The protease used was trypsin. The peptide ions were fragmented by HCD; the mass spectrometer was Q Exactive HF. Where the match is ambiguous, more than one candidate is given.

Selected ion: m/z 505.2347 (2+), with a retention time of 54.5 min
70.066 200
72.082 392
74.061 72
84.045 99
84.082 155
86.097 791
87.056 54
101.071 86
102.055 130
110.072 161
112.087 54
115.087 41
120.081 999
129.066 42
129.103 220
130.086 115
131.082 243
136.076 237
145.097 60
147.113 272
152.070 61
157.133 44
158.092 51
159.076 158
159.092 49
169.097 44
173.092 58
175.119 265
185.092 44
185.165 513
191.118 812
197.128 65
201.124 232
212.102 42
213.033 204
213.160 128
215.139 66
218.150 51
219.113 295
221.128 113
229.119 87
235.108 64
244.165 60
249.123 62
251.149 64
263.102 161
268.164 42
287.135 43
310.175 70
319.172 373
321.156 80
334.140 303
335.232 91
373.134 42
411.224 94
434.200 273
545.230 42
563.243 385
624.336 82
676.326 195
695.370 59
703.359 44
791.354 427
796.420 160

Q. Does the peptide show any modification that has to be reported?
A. Yes. Modification(s): deamidation on N6.

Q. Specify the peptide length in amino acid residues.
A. 9 residues in total.

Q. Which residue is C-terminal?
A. Arginine (R).

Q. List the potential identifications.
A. AFDIEN(+0.98)GSR - almost certain

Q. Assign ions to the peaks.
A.
ion	m/z
imm E-H2O	84.045
imm L/I	86.097
imm E	102.055
imm R-NH3	112.087
imm F	120.081
y(1)-NH3	158.092
y(1)	175.119
a(2)	191.118
int DI-CO	201.124
b(2)	219.113
int DI	229.119
int FD-CO	235.108
int FD	263.102
y(3)	319.172
b(3)	334.140
y(4)	434.200
y(5)-H2O	545.230
y(5)	563.243
y(6)	676.326
y(7)	791.354

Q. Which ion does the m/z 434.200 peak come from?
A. m/z 434.200 represents y(4), namely the last 4 residues (NGSR), charge 1+.

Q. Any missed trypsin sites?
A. Missed cleavages: none.

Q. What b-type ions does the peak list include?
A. b2 and b3.

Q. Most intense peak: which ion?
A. m/z 120.081 represents imm F, namely the immonium ion of phenylalanine.